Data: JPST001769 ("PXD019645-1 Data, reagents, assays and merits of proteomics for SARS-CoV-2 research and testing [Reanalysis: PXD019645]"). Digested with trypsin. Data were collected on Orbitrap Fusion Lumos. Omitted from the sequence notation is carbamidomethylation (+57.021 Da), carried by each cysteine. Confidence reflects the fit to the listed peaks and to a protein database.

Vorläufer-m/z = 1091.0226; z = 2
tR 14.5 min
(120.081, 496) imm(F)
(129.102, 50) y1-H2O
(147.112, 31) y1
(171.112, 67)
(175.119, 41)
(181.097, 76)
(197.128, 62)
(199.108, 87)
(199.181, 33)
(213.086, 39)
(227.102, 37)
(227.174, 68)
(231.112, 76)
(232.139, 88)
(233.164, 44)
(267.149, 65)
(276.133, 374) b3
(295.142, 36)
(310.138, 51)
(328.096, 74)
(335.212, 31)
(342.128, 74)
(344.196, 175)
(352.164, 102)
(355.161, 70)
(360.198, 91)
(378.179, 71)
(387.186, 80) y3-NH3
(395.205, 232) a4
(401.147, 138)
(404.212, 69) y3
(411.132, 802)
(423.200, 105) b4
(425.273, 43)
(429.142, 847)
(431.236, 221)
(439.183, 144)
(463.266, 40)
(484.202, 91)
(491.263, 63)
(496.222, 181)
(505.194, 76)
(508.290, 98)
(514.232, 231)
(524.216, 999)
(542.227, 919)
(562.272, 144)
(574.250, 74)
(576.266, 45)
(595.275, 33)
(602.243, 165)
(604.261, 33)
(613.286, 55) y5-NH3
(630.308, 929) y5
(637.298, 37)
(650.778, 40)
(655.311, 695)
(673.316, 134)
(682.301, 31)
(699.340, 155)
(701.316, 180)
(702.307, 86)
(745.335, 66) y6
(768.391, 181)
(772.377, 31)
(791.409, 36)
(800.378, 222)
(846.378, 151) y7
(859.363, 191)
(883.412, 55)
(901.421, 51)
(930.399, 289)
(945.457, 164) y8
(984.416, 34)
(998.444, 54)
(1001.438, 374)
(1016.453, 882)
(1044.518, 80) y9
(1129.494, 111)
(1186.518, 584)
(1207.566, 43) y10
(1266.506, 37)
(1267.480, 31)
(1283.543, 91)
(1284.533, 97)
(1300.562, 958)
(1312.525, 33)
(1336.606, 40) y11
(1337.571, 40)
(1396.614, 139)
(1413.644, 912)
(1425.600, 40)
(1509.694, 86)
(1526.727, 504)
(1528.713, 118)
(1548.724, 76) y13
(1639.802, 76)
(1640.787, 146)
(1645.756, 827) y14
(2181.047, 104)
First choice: AGFFLPPDEYVVTDPEQEK
Confidence: high
Mods: none
Formula: C101H145N21O33
Calculated monoisotopic mass: 2180.0314 Da
Measured neutral mass: 2180.031 Da
Order not shown by the fragments: A1-F3, P7-D8, P15-E16, Q17-E18